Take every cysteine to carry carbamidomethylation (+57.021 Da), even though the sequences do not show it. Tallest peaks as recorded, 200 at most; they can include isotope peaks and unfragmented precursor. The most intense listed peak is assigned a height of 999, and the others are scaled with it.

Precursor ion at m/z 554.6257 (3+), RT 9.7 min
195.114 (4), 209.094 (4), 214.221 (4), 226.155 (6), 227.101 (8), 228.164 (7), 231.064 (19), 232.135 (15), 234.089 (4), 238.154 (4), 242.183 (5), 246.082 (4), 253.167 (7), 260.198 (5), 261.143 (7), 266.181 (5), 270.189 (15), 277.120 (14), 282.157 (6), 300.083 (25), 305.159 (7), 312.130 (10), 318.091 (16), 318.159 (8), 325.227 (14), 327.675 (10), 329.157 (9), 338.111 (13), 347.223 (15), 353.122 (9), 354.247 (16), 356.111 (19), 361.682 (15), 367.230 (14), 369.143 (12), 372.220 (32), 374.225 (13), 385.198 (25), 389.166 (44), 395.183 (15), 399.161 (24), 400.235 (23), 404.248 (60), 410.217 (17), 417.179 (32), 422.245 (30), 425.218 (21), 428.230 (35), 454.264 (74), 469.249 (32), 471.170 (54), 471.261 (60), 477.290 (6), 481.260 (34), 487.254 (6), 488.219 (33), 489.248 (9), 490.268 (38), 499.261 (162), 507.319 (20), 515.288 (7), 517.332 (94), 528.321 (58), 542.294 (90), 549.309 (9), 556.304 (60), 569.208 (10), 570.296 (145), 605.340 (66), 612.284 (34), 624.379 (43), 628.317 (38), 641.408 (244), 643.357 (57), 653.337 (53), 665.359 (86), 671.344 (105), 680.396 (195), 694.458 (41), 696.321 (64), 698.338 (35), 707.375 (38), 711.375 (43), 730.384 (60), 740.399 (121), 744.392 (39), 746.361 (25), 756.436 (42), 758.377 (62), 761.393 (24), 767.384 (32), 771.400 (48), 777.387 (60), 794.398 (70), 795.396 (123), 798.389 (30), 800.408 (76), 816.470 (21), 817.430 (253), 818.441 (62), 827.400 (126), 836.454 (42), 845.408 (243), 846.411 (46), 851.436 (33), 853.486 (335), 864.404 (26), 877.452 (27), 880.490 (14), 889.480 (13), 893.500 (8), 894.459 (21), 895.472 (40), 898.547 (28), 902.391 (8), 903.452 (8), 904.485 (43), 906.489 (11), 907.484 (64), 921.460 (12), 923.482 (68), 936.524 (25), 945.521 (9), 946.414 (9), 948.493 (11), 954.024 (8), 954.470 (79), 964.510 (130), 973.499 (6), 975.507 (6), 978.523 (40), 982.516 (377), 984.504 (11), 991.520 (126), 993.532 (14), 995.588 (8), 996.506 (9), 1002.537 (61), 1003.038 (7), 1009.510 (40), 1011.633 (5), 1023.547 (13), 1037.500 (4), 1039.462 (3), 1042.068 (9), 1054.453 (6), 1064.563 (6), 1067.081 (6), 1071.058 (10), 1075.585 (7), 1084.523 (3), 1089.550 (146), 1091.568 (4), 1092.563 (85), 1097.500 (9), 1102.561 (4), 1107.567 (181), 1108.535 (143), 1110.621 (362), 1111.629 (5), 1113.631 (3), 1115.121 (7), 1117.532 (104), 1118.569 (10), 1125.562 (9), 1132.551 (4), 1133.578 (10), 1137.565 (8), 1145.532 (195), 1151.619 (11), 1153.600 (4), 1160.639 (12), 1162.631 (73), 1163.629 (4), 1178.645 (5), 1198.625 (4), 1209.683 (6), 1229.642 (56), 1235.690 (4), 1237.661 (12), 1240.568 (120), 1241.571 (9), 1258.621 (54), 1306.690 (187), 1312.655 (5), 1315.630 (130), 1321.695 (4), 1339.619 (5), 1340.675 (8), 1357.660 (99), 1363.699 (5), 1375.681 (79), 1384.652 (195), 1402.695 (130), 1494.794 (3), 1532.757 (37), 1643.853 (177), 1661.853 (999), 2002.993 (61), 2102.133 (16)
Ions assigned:
* 260.198 = y2
* 312.130 = int SSH
* 347.223 = y3
* 404.248 = y4
* 410.217 = b4-H2O
* 428.230 = b4
* 487.254 = y9-H2O++
* 499.261 = b5
* 517.332 = y5
* 570.296 = b6
* 653.337 = b7-H2O
* 671.344 = b7
* 680.396 = y6
* 730.384 = a8
* 758.377 = b8
* 827.400 = b9-H2O
* 845.408 = b9
* 846.411 = b9 isotope
* 904.485 = y8
* 973.499 = y9-H2O
* 991.520 = y9
* 1092.563 = y10
* 1117.532 = a11
* 1145.532 = b11
* 1258.621 = b12
* 1315.630 = b13
* 1384.652 = b14-H2O
* 1661.853 = precursor
Best match: RSPSAATSSHYLGSLK - 99%
Modifications: none
Theoretical neutral mass: 1660.8533 Da
Precursor mass error: +1.2 ppm
Bonds covered: 11 of 15
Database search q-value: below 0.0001
Organism: Mus musculus
Residues the ladder does not order: R1-S4, L15-K16
Probable second peptide in the scan: DDSVKPKPEEDVKPVKEPDIRPQK [z=5] - b3 318.091, y3 372.220, y4 528.321, y5 641.408, y6 756.436, y7 853.486, y9 1110.621, y10 1209.683, b11 1240.568

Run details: The analysed material came from Mus musculus. Experimental condition: extract: BONCAT-labelled protein enrichment (DBCO beads). The protease here was trypsin. Mass spectrometer: timsTOF Pro.